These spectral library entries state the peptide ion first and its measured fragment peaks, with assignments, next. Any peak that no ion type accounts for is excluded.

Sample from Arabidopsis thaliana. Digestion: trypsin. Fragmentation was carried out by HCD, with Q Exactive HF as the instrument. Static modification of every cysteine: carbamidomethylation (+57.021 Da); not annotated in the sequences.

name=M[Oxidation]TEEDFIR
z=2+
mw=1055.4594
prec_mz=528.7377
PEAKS
102.055 ... 23 = immonium E, 120.081 ... 62 = immonium F, 175.119 ... 100 = y1, 185.092 ... 26 = b2-CH4SO, 221.096 ... 11 = a2, 249.090 ... 31 = b2, 288.202 ... 30 = y2, 435.271 ... 36 = y3,
446.211 ... 11 = y7-H2O 2+, 496.736 ... 10 = precursor-CH4SO 2+, 519.726 ... 8 = precursor-H2O 2+, 550.300 ... 47 = y4, 679.341 ... 59 = y5, 790.370 ... 12 = y6-H2O, 808.385 ... 77 = y6, 909.427 ... 31 = y7
$$$$
Reliability: 0.98

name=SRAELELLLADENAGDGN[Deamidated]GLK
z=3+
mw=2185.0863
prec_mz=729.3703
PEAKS
102.055 ... 8 = immonium E, 129.102 ... 8 = y1-H2O, 147.113 ... 27 = y1, 187.071 ... 8 = AD internal, 227.176 ... 8 = LL internal, 245.076 ... 8 = DE internal, 300.154 ... 17 = LAD internal, 317.219 ... 31 = y3,
343.676 ... 5 = b6 2+, 400.218 ... 27 = b7 2+, 456.760 ... 25 = b8 2+, 489.266 ... 38 = y5, 513.303 ... 8 = b9 2+, 661.311 ... 64 = y7, 686.348 ... 43 = b6, 732.350 ... 29 = y8,
763.401 ... 10 = b14 2+, 799.433 ... 94 = b7, 846.395 ... 27 = y9, 884.521 ... 6 = a8, 912.513 ... 100 = b8, 975.447 ... 9 = y10, 1025.599 ... 31 = b9, 1090.463 ... 31 = y11,
1096.641 ... 6 = b10, 1144.477 ... 7 = y12-NH3, 1161.504 ... 34 = y12, 1274.584 ... 10 = y13
$$$$
Reliability: 0.98